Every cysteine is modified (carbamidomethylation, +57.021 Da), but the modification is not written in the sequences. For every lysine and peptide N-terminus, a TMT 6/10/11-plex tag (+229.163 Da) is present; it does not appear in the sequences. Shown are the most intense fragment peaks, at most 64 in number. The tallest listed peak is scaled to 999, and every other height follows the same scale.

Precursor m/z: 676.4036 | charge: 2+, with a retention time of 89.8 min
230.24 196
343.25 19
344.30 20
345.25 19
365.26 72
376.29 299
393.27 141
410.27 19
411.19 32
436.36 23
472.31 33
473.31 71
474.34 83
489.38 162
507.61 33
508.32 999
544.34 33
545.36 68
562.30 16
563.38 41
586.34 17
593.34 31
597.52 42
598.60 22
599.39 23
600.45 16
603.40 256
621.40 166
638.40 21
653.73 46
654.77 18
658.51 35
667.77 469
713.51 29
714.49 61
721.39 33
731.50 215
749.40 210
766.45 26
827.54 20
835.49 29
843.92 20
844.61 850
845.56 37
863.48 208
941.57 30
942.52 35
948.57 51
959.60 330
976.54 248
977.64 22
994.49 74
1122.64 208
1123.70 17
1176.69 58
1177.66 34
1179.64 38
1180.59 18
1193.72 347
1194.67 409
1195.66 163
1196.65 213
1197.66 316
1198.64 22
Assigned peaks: 376.29 = y1 +K | 489.38 = y2 +L | 731.50 = y4 +QN | 844.61 = y5 +L | 959.60 = y6 +D | 393.27 = b1 +Y | 508.32 = b2 +D | 621.40 = b3 +L | 749.40 = b4 +Q | 863.48 = b5 +N | 976.54 = b6 +L | 472.31 = y2-NH3 | 713.51 = y4-H2O | 714.49 = y4-NH3 | 827.54 = y5-NH3 | 941.57 = y6-H2O | 942.52 = y6-NH3 | 365.26 = a1 | 593.34 = a3 | 721.39 = a4 | 835.49 = a5 | 948.57 = a6 | 603.40 = y3 or b3-H2O | 667.77 = prec-H2O^2 | 977.64 = b6 13C
Interpretation: YDLQNLK
Assignment confidence: near certain, 99%
Competing matches: nothing close
Modified residues: only the fixed ones
Theoretical neutral mass: 1350.7913 Da
Mass error: +1.0 ppm
Matched intensity: 63%
Bonds covered: 6 of 6
Observed mass: 1350.793 Da
Order taken from the database: none

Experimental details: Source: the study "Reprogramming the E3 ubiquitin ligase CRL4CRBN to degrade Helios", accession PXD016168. The sample derives from Homo sapiens. The sample: run type: fraction series; strain: Jurkat; material: cells; health: T-cell acute lymphoblastic leukemia cell line; time: 4 hours; tmt channels: vehicle (DMSO) x3, ALV1 1 µM, ALV2 1 µM; fraction: 7. Digestion of the proteins employed trypsin. MS instrument: Orbitrap Fusion Lumos | fragmentation: CID. Expect fragment mass errors of up to 0.5 m/z.